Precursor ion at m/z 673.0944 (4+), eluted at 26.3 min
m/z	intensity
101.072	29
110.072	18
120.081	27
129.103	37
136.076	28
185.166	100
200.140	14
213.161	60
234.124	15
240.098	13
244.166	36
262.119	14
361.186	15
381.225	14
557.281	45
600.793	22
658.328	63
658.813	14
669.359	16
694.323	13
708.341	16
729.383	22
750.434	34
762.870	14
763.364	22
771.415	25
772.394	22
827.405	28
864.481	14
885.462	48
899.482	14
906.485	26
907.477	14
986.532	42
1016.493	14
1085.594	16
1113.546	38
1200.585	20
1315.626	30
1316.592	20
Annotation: 244.166: y2, 381.225: y3, 658.328: y5, 771.415: y6, 885.462: y7, 1016.493: y8, 1113.546: y9, 557.281: y9++, 1200.585: y10, 600.793: y10++, 1315.626: y11, 213.161: b2, 906.485: b8, 129.103: y1-H2O, 762.870: y13-H2O++, 763.364: y13-NH3++, 185.166: a2, 101.072: Q immonium, 110.072: H immonium, 120.081: F immonium, 136.076: Y immonium
Proposed sequence: IVVM(ox)KDGFIQQVDSPMNLYNHPK (prob. 0.99)
Mods: oxidation on M4; Calculated mass: 2688.3404 Da; Precursor error: +3.0 ppm; Share of listed intensity explained: 67%; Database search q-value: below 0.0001; Source protein: ABC transporter (DEACI_4028, A0A8S0Y4S8); Location: 204-226; Organism: Acididesulfobacillus acetoxydans; Residues the ladder does not order: I1-V2, V3-F8, I9-V12, Y19-N20, P22-K23

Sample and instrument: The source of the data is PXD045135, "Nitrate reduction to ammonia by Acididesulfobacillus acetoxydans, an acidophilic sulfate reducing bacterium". Organism of origin: Acididesulfobacillus acetoxydans. Sample conditions: strain: DSM 29876; material: cells; medium: anoxic basal medium with glycerol and yeast extract; time: mid-exponential phase; treatment: nitrate as electron acceptor (20 mM nitrate). Digested with trypsin. How were the spectra acquired? On Orbitrap Exploris 480, using HCD.